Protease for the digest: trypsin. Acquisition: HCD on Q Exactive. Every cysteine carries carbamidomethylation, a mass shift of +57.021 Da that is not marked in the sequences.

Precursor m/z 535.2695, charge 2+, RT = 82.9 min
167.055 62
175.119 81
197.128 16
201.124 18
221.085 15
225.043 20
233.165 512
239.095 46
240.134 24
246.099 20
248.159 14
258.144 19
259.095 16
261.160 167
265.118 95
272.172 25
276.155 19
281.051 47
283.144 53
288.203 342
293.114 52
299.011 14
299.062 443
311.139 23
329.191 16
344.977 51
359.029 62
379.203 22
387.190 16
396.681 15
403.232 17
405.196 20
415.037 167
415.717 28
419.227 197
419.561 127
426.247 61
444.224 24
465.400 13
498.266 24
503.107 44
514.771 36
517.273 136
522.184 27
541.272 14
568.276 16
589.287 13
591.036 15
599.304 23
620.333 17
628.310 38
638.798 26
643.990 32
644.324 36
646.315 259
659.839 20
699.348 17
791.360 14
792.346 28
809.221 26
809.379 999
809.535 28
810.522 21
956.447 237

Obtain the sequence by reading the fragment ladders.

The 2+ precursor ion, m/z 535.2695, has neutral mass 1068.524 Da.

In the y series, reading runs from the C-terminus and begins at water plus a proton (19.018):
y1 175.119: +156.101 = R
y2 288.203: +113.084 = L/I
y3 403.232: +115.029 = D
y4 517.273: +114.041 = N
y5 646.315: +129.042 = E
y6 809.379: +163.064 = Y
y7 956.447: +147.068 = F
From the last y ion to the intact peptide (MH+): 113.08 = L/I

Matched peptide: LFYENDLR. Calculated mass: 1068.524 Da. The steps do not tell L from I, so the letters chosen there are not shown by the ladders.

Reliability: 98%
Ions assigned:
175.119	y1
233.165	a2
261.160	b2
265.118	int. YE-CO
283.144	int. FY-CO
288.203	y2
293.114	int. YE
311.139	int. FY
396.681	y6-NH3²⁺
403.232	y3
405.196	y6²⁺
517.273	y4
522.184	int. YEND
628.310	y5-H2O
646.315	y5
792.346	y6-NH3
809.379	y6
956.447	y7